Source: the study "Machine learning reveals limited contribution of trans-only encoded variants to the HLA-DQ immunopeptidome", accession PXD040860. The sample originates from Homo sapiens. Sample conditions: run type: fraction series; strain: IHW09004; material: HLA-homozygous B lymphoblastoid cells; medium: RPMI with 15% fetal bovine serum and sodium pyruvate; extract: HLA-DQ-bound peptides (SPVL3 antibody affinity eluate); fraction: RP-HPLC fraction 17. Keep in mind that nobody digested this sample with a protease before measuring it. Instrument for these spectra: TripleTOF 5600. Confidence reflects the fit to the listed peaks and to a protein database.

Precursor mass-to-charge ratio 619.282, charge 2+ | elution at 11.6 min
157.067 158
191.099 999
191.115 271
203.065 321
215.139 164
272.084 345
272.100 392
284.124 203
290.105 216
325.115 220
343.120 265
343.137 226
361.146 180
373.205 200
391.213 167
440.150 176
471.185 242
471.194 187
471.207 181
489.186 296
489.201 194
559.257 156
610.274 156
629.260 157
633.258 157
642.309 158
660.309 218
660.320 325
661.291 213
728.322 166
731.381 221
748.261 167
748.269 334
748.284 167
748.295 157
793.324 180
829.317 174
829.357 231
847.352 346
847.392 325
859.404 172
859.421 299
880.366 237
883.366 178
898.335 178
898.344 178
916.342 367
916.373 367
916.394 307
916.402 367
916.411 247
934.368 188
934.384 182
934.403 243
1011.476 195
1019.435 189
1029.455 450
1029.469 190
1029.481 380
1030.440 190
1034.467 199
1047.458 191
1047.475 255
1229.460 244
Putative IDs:
#1 SDSAQGSDVSLTA (confident, 99%)
Formula: C48H80N14O24
Explained intensity: 40%
Measured neutral mass: 1236.549 Da
Ions assigned:
191.10	y2
1029.46	b11-H2O
916.37	b10-H2O
847.35	b9
272.08	b3-H2O
748.27	b8
203.07	b2
859.42	y9-H2O
343.12	b4-H2O
471.19	b5-H2O
731.38	y8-H2O
290.11	b3
373.21	y4-H2O
489.20	b5
1047.46	b11
1030.44	b11-NH3
934.37	b10
361.15	b4
829.32	b9-H2O
391.21	y4
633.26	b7
610.27	parent-H2O^2+